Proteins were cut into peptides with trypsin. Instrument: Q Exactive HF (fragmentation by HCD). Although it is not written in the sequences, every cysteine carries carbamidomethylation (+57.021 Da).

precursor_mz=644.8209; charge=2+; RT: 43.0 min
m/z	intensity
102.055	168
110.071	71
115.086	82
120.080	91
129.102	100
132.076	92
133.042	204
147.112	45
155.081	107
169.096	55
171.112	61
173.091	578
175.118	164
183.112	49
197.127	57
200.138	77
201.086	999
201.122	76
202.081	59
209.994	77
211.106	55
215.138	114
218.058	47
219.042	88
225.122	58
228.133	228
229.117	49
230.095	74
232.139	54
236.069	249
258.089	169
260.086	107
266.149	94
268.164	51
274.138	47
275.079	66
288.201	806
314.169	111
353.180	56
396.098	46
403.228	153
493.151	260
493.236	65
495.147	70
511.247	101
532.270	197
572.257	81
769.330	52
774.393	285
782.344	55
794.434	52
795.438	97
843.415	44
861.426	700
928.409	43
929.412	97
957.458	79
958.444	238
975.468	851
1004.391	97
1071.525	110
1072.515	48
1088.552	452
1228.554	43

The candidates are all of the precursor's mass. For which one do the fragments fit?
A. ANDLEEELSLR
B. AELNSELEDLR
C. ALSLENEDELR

The peptide is AELNSELEDLR (B). Totals of matched b and y ions: 2 for A, 10 for B and 3 for C.

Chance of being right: 99%
Fragment assignments:
- 102.055: immonium E
- 173.091: a2
- 175.118: y1
- 200.138: internal LN-28
- 201.086: b2
- 201.122: internal DL-28
- 202.081: internal NS
- 228.133: internal LN
- 229.117: internal DL
- 288.201: y2
- 314.169: b3
- 403.228: y3
- 532.270: y4
- 774.393: y6
- 843.415: y7-18
- 861.426: y7
- 957.458: y8-18
- 958.444: y8-17
- 975.468: y8
- 1071.525: y9-17
- 1088.552: y9